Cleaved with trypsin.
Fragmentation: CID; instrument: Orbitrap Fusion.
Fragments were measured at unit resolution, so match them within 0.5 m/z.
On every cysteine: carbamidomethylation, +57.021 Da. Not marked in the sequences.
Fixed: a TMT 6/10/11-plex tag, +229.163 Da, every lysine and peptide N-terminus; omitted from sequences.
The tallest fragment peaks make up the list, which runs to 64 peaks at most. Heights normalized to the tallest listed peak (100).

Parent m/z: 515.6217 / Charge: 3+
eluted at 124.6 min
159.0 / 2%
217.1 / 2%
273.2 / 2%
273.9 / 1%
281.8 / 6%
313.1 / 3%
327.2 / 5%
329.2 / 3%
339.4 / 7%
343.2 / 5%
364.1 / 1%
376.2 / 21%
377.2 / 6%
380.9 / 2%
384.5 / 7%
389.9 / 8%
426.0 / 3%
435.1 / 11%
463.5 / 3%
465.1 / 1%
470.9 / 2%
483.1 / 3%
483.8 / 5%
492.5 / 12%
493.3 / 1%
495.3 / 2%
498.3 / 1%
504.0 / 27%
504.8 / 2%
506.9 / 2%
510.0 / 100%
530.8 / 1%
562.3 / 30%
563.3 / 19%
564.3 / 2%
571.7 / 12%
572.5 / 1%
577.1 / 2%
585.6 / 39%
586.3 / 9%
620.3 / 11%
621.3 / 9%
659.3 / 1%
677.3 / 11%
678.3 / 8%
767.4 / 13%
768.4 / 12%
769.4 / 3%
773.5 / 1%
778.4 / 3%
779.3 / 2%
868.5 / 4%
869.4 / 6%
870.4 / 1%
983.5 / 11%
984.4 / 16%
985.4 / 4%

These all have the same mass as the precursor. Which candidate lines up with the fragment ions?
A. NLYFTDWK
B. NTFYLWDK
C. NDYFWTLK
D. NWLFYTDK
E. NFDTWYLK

A
b and y ion matches: 12 for A, 4 for B, 2 for C, 1 for D and 2 for E.

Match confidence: 0.99
Fragment annotation:
- 281.8: y2++
- 376.2: y1
- 377.2: y1 13C
- 389.9: y4++
- 435.1: b5++
- 492.5: b6++
- 510.0: parent-H2O+++
- 562.3: y2
- 585.6: b7++
- 620.3: b3
- 677.3: y3
- 767.4: b4
- 778.4: y4
- 868.5: b5
- 983.5: b6